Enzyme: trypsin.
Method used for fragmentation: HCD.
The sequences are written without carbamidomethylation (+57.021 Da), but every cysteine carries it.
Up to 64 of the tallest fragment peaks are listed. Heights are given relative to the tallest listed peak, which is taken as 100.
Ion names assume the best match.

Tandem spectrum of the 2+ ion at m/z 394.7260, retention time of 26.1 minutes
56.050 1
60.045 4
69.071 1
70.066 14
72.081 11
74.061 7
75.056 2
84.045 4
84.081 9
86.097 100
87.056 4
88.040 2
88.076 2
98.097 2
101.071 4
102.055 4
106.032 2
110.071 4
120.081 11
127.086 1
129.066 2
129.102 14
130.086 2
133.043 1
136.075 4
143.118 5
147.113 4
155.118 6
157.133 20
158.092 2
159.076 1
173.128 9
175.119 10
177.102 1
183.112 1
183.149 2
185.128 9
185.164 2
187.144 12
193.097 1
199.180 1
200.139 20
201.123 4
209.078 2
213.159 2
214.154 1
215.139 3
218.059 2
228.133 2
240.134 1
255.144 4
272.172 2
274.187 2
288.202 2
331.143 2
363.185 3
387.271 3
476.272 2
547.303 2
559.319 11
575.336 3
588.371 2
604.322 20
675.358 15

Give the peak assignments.
175.119 [y1 +R], 274.187 [y2 +V], 387.271 [y3 +L], 547.303 [y4 +C], 604.322 [y5 +G], 675.358 [y6 +A], 185.128 [b2 +LA], 158.092 [y1-NH3], 157.133 [a2], 214.154 [a3], 101.071 [AG-CO internal], 129.066 [AG internal], 185.164 [LV-CO internal], 213.159 [LV internal], 218.059 [GC internal], 331.143 [GCL internal], 72.081 [immonium V], 86.097 [immonium L/I], 133.043 [immonium C(cam)]

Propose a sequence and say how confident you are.
LAGCLVR
P(correct): 99%

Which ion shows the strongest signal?
The peak at m/z 86.097 is assigned to immonium L/I, which represents the immonium ion of leucine or isoleucine.

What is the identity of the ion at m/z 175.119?
The annotation at m/z 175.119 is y1, which stands for the last residue (R), charge 1+.

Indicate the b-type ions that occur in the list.
b2.